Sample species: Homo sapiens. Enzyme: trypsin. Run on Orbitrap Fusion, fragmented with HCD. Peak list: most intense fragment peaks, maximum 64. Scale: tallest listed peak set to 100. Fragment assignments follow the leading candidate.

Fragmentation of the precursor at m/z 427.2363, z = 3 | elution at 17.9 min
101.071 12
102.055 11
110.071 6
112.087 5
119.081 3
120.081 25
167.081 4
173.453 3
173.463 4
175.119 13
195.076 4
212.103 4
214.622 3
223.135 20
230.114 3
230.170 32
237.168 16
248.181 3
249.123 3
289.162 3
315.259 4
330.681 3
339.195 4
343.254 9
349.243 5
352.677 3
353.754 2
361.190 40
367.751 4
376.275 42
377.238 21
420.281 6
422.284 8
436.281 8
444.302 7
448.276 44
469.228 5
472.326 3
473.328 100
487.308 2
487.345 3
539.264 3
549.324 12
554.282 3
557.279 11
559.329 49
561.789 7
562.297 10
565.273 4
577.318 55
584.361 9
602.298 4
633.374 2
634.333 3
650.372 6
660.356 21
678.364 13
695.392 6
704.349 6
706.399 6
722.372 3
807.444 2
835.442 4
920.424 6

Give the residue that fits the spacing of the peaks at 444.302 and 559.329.
The spacing of 115.027 matches aspartate (D), whose residue mass is 115.027.

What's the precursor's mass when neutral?
1278.687 Da; that is (m/z − 1.00728) times 3.

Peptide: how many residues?
Number of residues: 8.

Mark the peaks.
102.055  E immonium
112.087  R-NH3 immonium
120.081  F immonium
175.119  y1
214.622  y3-NH3²⁺
223.135  y3²⁺
230.170  tag ion
315.259  a1
343.254  b1
352.677  y5-NH3²⁺
361.190  y5²⁺
444.302  b2
469.228  y7²⁺
557.279  y4-NH3
559.329  b3
704.349  y5-NH3
706.399  b4
807.444  a5
835.442  b5
920.424  y7-NH3

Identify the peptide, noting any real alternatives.
(+229.16)-ITDFENRR
Chance of being right: 0.99

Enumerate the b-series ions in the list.
b1, b2, b3, b4 and b5.